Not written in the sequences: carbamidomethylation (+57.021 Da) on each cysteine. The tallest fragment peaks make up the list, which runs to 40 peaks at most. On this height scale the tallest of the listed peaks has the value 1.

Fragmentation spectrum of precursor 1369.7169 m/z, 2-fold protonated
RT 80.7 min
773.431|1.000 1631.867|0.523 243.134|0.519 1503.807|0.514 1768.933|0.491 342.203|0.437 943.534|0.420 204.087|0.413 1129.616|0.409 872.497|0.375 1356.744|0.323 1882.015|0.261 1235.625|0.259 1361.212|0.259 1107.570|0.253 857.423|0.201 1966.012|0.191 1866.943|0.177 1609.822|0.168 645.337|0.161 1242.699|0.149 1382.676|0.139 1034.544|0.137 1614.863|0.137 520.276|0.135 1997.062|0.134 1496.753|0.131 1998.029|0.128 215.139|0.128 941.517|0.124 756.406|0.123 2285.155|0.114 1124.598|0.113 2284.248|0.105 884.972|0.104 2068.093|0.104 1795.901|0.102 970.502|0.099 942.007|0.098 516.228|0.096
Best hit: LEVLTDADLHQFNLWAVPRPEFK
Confidence in the match: secure, 99%
Modifications: none | Explained intensity: 86% | Protein: Uncharacterized protein (DPMN_108715, A0A9D4K9F4) | Residues: 695-717 | Protein's organism: Dreissena polymorpha | Measured neutral mass: 2737.419 Da | Order not fixed by the main ion series: L1-E2, L4-D6, P18-R19, P20-K23
Peak identities:
520.276 → y4
773.431 → y6
872.497 → y7
943.534 → y8
1129.616 → y9
1242.699 → y10
1356.744 → y11
1503.807 → y12
1631.867 → y13
1768.933 → y14
884.972 → y14 2+
1882.015 → y15
941.517 → y15 2+
1997.062 → y16
2068.093 → y17
1034.544 → y17 2+
243.134 → b2
342.203 → b3
857.423 → b8
970.502 → b9
1107.570 → b10
1235.625 → b11
1496.753 → b13
1609.822 → b14
1795.901 → b15
1866.943 → b16
1966.012 → b17
756.406 → y6-NH3
1614.863 → y13-NH3
215.139 → a2
1361.212 → p-NH3 2+

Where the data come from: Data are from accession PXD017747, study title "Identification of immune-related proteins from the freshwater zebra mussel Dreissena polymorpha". The material is from Dreissena polymorpha. The enzyme used for digestion was trypsin. The instrument was Q Exactive HF.